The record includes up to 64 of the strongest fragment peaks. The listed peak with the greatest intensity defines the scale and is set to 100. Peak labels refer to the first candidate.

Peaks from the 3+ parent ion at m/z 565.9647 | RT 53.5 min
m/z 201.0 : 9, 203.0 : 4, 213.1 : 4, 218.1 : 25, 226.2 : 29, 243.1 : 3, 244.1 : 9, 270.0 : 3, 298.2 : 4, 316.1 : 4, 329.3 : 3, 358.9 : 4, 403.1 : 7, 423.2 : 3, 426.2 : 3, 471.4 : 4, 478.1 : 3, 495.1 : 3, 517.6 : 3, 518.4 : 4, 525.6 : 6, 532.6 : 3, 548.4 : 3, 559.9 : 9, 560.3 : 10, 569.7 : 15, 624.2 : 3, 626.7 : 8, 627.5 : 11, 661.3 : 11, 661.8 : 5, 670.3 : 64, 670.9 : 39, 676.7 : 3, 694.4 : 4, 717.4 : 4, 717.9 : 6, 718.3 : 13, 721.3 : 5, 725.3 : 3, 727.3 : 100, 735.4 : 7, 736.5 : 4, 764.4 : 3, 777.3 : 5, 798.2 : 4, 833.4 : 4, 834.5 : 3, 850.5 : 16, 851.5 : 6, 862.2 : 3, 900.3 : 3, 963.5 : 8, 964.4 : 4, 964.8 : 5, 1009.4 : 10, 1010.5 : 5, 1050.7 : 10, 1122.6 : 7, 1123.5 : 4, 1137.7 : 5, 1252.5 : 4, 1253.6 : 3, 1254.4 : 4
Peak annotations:
- 218.1: y2+
- 735.4: y6+
- 850.5: y7+
- 963.5: y8+
- 1050.7: y9+
- 1137.7: y10+
- 569.7: y10++
- 1252.5: y11+
- 626.7: y11++
- 670.3: y12++
- 727.3: y13++
- 244.1: b3+
- 201.0: y2-NH3+
- 717.4: y6-H2O+
- 661.3: y12-H2O++
- 226.2: b3-H2O+
- 559.9: p-H2O+++
- 851.5: y7+ M+1
- 964.4: y8+ M+1
- 1253.6: y11+ M+1
Interpretation: GSVLSDSSLDKEFIAK
Match confidence: high
Other possibilities: none found
Modifications: none; Monoisotopic mass: 1694.8727 Da; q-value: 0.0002; Neutral mass: 1694.872 Da

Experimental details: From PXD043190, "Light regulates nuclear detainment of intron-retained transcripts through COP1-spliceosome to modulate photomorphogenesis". The sample under study is from Arabidopsis thaliana. Recorded for this sample: genotype: DCS6 overexpression (YFP tag); treatment: immunoprecipitation bait DCS6 (YFP tag). enzyme=trypsin. Acquisition: HCD on Orbitrap Fusion. The fragment scans are low resolution (about ±0.5 m/z).